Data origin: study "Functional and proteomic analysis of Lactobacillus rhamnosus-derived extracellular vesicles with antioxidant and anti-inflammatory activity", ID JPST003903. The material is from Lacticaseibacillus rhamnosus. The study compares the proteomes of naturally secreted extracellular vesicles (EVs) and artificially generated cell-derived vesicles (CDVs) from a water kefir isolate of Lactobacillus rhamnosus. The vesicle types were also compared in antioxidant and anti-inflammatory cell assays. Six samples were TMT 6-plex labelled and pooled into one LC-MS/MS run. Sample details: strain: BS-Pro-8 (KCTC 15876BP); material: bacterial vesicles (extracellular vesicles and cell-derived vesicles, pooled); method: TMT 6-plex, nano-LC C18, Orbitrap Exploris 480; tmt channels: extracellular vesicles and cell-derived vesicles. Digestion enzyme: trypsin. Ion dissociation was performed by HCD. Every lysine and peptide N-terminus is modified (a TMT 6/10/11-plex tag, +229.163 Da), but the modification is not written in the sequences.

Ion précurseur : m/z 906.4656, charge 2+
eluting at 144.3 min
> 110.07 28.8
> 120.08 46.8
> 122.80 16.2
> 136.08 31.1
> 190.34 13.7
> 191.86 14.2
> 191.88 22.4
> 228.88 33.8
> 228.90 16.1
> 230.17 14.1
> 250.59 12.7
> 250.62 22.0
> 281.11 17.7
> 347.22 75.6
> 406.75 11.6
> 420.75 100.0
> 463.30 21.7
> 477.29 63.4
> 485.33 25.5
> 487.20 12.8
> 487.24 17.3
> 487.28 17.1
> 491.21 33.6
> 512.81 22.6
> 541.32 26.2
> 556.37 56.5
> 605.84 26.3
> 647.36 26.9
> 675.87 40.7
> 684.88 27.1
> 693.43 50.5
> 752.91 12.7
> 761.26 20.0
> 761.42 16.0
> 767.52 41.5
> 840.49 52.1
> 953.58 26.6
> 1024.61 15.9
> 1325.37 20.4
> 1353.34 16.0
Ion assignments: 281.11 = y2, 485.33 = b3, 556.37 = b4, 693.43 = b5, 840.49 = b6, 953.58 = b7, 477.29 = b7^2+, 1024.61 = b8, 512.81 = b8^2+, 541.32 = b9^2+, 605.84 = b10^2+, 684.88 = b12^2+, 647.36 = b11-H2O^2+, 675.87 = b12-H2O^2+, 110.07 = imm H, 120.08 = imm F, 136.08 = imm Y, 230.17 = intact tag
Match: AALAHFIAGETGYFD
Confidence: 99%
Theoretical neutral mass: 1810.9093 Da
Mass error: +4.1 ppm
Cleavages seen: 10 of 14
Stretches of unproven order: A1-L3, T11-G12, F14-D15